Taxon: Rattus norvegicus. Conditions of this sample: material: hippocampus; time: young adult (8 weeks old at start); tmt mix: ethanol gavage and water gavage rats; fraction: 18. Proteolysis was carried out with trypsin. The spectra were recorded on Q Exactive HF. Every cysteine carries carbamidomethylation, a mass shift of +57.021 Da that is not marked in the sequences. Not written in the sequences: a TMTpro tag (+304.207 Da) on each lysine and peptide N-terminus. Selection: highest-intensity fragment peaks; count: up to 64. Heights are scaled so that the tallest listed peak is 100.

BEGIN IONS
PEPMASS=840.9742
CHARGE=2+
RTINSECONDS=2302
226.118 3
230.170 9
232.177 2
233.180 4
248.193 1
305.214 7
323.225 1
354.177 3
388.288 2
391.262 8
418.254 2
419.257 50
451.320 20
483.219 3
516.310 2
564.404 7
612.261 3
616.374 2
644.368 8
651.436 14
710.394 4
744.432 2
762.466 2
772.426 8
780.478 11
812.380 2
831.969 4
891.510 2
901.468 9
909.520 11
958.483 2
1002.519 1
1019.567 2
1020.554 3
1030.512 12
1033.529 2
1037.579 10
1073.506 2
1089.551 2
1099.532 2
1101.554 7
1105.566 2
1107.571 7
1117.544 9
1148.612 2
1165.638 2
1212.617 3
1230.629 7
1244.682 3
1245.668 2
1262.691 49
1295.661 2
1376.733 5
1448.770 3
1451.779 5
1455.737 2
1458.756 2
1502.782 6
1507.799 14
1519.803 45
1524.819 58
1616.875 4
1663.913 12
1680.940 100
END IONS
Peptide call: NPQQEESLK (prob. 0.99)
Modified residues: only the fixed ones | Precursor neutral mass: 1679.934 Da
Ions assigned:
226.118,internal PQ
305.214,tag ion
354.177,internal PQQ
391.262,a1
419.257,b1
451.320,y1
483.219,internal PQQE
516.310,b2
564.404,y2
612.261,internal PQQEE
616.374,a3
644.368,b3
651.436,y3
744.432,a4
762.466,y4-H2O
772.426,b4
780.478,y4
831.969,precursor-H2O 2+
891.510,y5-H2O
901.468,b5
909.520,y5
1002.519,a6
1019.567,y6-H2O
1020.554,y6-NH3
1030.512,b6
1037.579,y6
1089.551,a7
1099.532,b7-H2O
1117.544,b7
1148.612,y7-NH3
1165.638,y7
1212.617,b8-H2O
1230.629,b8
1244.682,y8-H2O
1245.668,y8-NH3
1262.691,y8
1680.940,precursor